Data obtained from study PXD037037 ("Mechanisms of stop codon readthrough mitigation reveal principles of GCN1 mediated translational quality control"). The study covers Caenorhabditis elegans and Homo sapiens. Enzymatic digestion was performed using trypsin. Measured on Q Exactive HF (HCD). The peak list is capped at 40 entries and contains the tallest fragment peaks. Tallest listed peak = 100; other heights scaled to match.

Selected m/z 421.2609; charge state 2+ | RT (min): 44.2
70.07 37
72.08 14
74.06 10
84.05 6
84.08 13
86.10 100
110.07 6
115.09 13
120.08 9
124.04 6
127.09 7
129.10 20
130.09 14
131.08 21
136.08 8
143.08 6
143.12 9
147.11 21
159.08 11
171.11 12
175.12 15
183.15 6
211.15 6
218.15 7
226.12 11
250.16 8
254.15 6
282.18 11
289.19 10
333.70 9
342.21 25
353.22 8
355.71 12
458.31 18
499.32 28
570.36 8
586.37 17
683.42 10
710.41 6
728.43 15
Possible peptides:
1. LGTAPLAAK (confident, 99%)
Molecular formula: C38H68N10O11
Theoretical neutral mass: 840.5069 Da
Bonds covered: 7 of 8
Observed mass: 840.507 Da
Assignments:
70.07 37 immonium P
72.08 14 unknown
74.06 10 immonium T
84.05 6 unknown
84.08 13 immonium K-NH3
86.10 100 immonium L/I
110.07 6 unknown
115.09 13 int. AA-CO
120.08 9 unknown
124.04 6 unknown
127.09 7 unknown
129.10 20 y1-H2O+
130.09 14 y1-NH3+
131.08 21 int. GT-CO
136.08 8 unknown
143.08 6 int. AA
143.12 9 a2+
147.11 21 y1+
159.08 11 int. GT
171.11 12 b2+
175.12 15 unknown
183.15 6 int. PL-CO
211.15 6 int. PL
218.15 7 y2+
226.12 11 unknown
250.16 8 y5++
254.15 6 b3-H2O+
282.18 11 int. APL
289.19 10 y3+
333.70 9 unknown
342.21 25 unknown
353.22 8 int. APLA
355.71 12 y8-H2O++
458.31 18 unknown
499.32 28 y5+
570.36 8 y6+
586.37 17 unknown
683.42 10 unknown
710.41 6 y8-H2O+
728.43 15 y8+